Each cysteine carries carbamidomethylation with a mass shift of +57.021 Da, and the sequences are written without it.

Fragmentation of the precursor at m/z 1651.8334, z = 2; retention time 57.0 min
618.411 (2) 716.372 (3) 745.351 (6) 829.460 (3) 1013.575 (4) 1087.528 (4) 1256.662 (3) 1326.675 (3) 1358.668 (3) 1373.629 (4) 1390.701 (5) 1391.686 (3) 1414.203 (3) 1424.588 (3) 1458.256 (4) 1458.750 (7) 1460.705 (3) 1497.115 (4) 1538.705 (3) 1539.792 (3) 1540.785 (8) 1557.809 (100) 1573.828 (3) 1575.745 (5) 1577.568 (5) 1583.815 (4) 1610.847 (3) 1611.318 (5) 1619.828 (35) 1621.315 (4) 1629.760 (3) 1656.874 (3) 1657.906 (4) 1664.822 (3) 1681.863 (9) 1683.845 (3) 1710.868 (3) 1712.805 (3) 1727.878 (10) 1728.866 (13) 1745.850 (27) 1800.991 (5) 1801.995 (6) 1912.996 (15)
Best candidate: [+26.0157]-VFDKNDGVTM[+15.9949]QIGQAVPGFNEALLNMPVGAK
Match confidence: very low
Close rivals: none found
Neutral mass: 3301.652 Da
Annotation: y7 at 716.37, b6 at 745.35, y8 at 829.46, y10 at 1013.58, y12 at 1256.66, b12-CH4SO at 1326.68, b12-NH3 at 1373.63, y15-H2O at 1539.79, y15-NH3 at 1540.79, y15 at 1557.81, b14 at 1575.75, p-CH4SO²⁺ at 1619.83, b15-NH3 at 1629.76, y16 at 1656.87, b16-CH4SO at 1681.86, b16 at 1745.85, y19 at 1913.00

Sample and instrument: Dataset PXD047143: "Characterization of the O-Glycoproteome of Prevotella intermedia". Sample from Prevotella intermedia ATCC 25611 = DSM 20706. Experimental condition: strain: ATCC 25611. Digestion of the proteins employed trypsin. Instrument used: Orbitrap Fusion Lumos.